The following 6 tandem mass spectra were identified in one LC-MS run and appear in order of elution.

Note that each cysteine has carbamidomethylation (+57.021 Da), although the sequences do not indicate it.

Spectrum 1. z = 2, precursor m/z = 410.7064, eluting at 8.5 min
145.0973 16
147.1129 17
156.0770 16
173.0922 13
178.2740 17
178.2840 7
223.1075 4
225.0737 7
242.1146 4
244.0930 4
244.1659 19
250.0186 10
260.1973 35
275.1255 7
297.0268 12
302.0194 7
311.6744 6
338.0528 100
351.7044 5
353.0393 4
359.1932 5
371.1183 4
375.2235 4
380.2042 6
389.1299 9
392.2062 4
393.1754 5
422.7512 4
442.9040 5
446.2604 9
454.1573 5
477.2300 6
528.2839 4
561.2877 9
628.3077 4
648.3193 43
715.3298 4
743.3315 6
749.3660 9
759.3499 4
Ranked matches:
#1 ATSDADLK | confident
Elemental formula: C33H57N9O15
Theoretical neutral mass: 819.3974 Da
Cleavages seen: 7 of 7
Stretches of unproven order: none
Assigned peaks: a2+ = 145.0973; y1+ = 147.1129; b2+ = 173.0922; b3-H2O+ = 242.1146; y2+ = 260.1973; y3+ = 375.2235; int(SDAD) = 389.1299; y4+ = 446.2604; y5+ = 561.2877; y6+ = 648.3193; y7+ = 749.3660

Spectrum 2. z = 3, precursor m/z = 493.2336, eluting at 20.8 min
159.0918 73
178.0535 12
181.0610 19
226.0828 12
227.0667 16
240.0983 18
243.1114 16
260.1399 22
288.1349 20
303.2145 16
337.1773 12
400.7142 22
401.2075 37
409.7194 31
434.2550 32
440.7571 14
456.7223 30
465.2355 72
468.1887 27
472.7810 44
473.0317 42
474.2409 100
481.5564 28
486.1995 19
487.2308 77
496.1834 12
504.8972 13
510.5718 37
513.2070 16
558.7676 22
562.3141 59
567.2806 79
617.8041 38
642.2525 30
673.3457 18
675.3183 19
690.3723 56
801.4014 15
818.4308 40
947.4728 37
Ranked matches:
#1 QDTWEQQQMRK | confident
Elemental formula: C61H96N20O21S
Theoretical neutral mass: 1476.6780 Da
Cleavages seen: 9 of 10
Taxon: Homo sapiens
Stretches of unproven order: R10-K11
Assigned peaks: immonium W = 159.0918; b2-H2O+ = 226.0828; b2-NH3+ = 227.0667; int(TW-CO) = 260.1399; int(TW) = 288.1349; y2+ = 303.2145; y5-NH3++ = 337.1773; y6-NH3++ = 401.2075; y6++ = 409.7194; y3+ = 434.2550; y7-H2O++ = 465.2355; y7++ = 474.2409; parent-H2O+++ = 487.2308; b4-H2O+ = 513.2070; y8-NH3++ = 558.7676; y4+ = 562.3141; y8++ = 567.2806; y9++ = 617.8041; b5-H2O+ = 642.2525; y5-NH3+ = 673.3457; y10++ = 675.3183; y5+ = 690.3723; y6-NH3+ = 801.4014; y6+ = 818.4308; y7+ = 947.4728

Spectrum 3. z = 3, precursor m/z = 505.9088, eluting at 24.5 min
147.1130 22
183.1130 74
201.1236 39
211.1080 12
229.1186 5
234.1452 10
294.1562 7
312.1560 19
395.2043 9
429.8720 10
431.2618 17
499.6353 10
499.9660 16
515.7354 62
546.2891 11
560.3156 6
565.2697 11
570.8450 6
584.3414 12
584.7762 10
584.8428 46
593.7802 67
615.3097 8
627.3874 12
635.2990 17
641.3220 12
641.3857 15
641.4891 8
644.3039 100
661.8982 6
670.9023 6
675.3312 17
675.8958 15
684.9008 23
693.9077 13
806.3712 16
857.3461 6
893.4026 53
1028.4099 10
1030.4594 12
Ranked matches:
#1 EVTGVHSMEDNGIK | confident
Elemental formula: C62H102N18O24S
Theoretical neutral mass: 1514.7035 Da
Cleavages seen: 10 of 13
Stretches of unproven order: E1-V2, N11-I13
Assigned peaks: y1+ = 147.1130; a2+ = 201.1236; b2-H2O+ = 211.1080; b2+ = 229.1186; int(GVH) = 294.1562; int(TGVH) = 395.2043; y12+++ = 429.8720; y4+ = 431.2618; y9++ = 515.7354; y5+ = 546.2891; y10++ = 565.2697; y11-H2O++ = 584.7762; y11++ = 593.7802; y12-H2O++ = 635.2990; y12++ = 644.3039; y6+ = 675.3312; y7+ = 806.3712; y8+ = 893.4026; y9+ = 1030.4594

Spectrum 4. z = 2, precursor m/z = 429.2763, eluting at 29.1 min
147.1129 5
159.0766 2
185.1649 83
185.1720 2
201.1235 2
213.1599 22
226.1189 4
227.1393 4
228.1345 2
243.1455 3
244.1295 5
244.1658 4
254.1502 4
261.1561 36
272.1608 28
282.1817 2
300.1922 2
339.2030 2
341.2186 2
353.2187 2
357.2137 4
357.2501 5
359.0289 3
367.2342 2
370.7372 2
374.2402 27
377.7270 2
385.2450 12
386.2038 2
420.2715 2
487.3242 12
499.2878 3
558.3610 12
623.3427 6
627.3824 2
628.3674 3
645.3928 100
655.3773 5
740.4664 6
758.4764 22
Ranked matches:
#1 VLSAIINK | confident
Elemental formula: C39H72N10O11
Theoretical neutral mass: 856.5382 Da
Cleavages seen: 7 of 7
Taxon: Homo sapiens
Stretches of unproven order: none
Assigned peaks: y1+ = 147.1129; int(SA) = 159.0766; a2+ = 185.1649; int(LS) = 201.1235; b2+ = 213.1599; int(IN) = 228.1345; y2-H2O+ = 243.1455; y2-NH3+ = 244.1295; y4++ = 244.1658; int(LSA-H2O) = 254.1502; y2+ = 261.1561; int(LSA) = 272.1608; b3-H2O+ = 282.1817; b3+ = 300.1922; int(IIN) = 341.2186; b4-H2O+ = 353.2187; y3-NH3+ = 357.2137; y7-H2O++ = 370.7372; y3+ = 374.2402; int(LSAI) = 385.2450; parent-H2O++ = 420.2715; y4+ = 487.3242; y5+ = 558.3610; y6-H2O+ = 627.3824; y6-NH3+ = 628.3674; y6+ = 645.3928; y7-H2O+ = 740.4664; y7+ = 758.4764

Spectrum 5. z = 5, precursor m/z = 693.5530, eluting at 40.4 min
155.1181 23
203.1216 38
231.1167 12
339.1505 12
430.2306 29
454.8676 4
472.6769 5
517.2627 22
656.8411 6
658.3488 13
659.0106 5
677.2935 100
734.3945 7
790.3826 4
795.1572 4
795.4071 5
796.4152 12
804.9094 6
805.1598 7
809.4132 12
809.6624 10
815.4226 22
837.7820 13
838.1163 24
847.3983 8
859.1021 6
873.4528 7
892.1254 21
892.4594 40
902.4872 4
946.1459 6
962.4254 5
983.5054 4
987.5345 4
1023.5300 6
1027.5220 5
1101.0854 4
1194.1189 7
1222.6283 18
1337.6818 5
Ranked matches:
#1 VMGPMLDAATRKPIWRHEILDADGICSPGEK | fairly confident
Elemental formula: C150H243N43O45S3
Theoretical neutral mass: 3462.7210 Da
Cleavages seen: 8 of 30
Stretches of unproven order: V1-M2, G3-M5, L6-A22, P28-K31
Assigned peaks: a2+ = 203.1216; b2+ = 231.1167; y6++ = 339.1505; y4+ = 430.2306; y5+ = 517.2627; y6+ = 677.2935; y7+ = 790.3826; y8+ = 847.3983; b24+++ = 892.1254; b24+++ M+1 = 892.4594; y9+ = 962.4254; y26+++ = 983.5054; b24++ = 1337.6818

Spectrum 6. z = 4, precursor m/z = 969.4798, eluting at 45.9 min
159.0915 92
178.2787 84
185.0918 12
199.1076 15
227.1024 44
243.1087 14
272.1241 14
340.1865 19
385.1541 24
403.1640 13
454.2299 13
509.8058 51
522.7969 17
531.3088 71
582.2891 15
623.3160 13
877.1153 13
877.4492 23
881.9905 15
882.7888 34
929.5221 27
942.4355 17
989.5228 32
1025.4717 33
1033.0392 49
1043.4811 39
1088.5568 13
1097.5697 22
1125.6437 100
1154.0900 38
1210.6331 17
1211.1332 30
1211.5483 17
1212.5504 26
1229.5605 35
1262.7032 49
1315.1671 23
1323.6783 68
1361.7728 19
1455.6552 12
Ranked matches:
#1 SPSMPSLNQTWPELNQSSEDTAIVHPVPIRMTPSK | fairly confident
Elemental formula: C168H268N46O55S2
Theoretical neutral mass: 3873.9030 Da
Cleavages seen: 14 of 34
Stretches of unproven order: S1-P2, P5-Q9, P12-E13, N15-Q16, S18-I23, P26-V27, P28-K35
Assigned peaks: immonium W = 159.0915; b2+ = 185.0918; int(TP) = 199.1076; int(PE) = 227.1024; int(NQ) = 243.1087; b3+ = 272.1241; int(PEL) = 340.1865; b4-H2O+ = 385.1541; b4+ = 403.1640; int(PELN) = 454.2299; int(PELNQ) = 582.2891; y24+++ = 882.7888; y8+ = 929.5221; b9+ = 942.4355; y18++ = 989.5228; b10-H2O+ = 1025.4717; y19++ = 1033.0392; b10+ = 1043.4811; y20-NH3++ = 1088.5568; y10+ = 1125.6437; y21++ = 1154.0900; y22++ = 1210.6331; y22++ M+1 = 1211.1332; b11-H2O+ = 1211.5483; b11+ = 1229.5605; y11+ = 1262.7032; y24-NH3++ = 1315.1671; y24++ = 1323.6783; y12+ = 1361.7728; b13+ = 1455.6552

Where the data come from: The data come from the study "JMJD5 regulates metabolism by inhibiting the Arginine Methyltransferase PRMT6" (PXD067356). The study's record names Homo sapiens and Mus musculus. PAC digest on HILIC beads (KingFisher) with trypsin; nanoLC on 25 cm Aurora C18 column, 70 min gradient; Orbitrap Fusion Lumos, DIA mode (45 windows). Sample conditions: genotype: JMJD5 catalytically dead mutant. For digestion, trypsin was used. Run on Orbitrap Fusion Lumos, fragmented with HCD.